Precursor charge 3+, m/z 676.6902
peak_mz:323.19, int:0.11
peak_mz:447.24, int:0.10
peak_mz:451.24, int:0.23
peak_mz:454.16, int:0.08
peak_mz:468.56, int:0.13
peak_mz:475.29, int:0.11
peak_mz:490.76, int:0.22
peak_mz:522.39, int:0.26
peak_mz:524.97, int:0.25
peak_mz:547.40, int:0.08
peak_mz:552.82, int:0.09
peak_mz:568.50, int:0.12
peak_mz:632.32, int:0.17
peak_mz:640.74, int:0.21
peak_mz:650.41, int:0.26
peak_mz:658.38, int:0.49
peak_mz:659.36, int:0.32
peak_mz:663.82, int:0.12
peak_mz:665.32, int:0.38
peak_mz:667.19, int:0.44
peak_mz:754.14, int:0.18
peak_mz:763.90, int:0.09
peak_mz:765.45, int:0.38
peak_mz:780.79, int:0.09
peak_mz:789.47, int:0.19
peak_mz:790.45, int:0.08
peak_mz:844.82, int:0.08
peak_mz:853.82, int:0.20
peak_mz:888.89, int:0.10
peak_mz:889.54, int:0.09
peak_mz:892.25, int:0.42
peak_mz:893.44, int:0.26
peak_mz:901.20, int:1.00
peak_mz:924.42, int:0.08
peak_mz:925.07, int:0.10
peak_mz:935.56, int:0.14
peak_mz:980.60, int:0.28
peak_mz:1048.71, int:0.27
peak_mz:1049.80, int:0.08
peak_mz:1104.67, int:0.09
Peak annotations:
* 323.19 = y3
* 451.24 = y4
* 522.39 = y5
* 650.41 = y6
* 765.45 = y7
* 447.24 = y8^2
* 980.60 = y9
* 490.76 = y9^2
* 547.40 = y10^2
* 901.20 = y16^2
* 935.56 = b8
* 468.56 = b8^2
* 1048.71 = b9
* 524.97 = b9^2
* 568.50 = b10^2
* 754.14 = b13^2
* 789.47 = b14^2
* 853.82 = b15^2
* 888.89 = b16^2
* 924.42 = b17^2
* 892.25 = y16-H2O^2
* 632.32 = b11^2 or y6-H2O
* 1049.80 = b9 M+1
Interpretation: VQEQVHTLLSQDQAQAAR(+6.02)
Confidence: very high
Not ruled out: none close
Formula: C78[13C]6H140N28O30
Calculated monoisotopic mass: 2027.0491 Da
Precursor error: -0.2 ppm
Share of listed intensity explained: 63%
Backbone bonds with an ion: 11 of 17
Taxon: Homo sapiens
Observed mass: 2027.049 Da
Stretches of unproven order: V1-Q2, E3-L8

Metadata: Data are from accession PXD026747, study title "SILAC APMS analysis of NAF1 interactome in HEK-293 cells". Organism(s): Homo sapiens. Sample conditions: strain: Flp-In T-REx 293; material: cells; time: 3 h induction. Digested with trypsin. Mass spectrometer: LTQ Orbitrap Elite. MS2 resolution: low (0.5 m/z tolerance).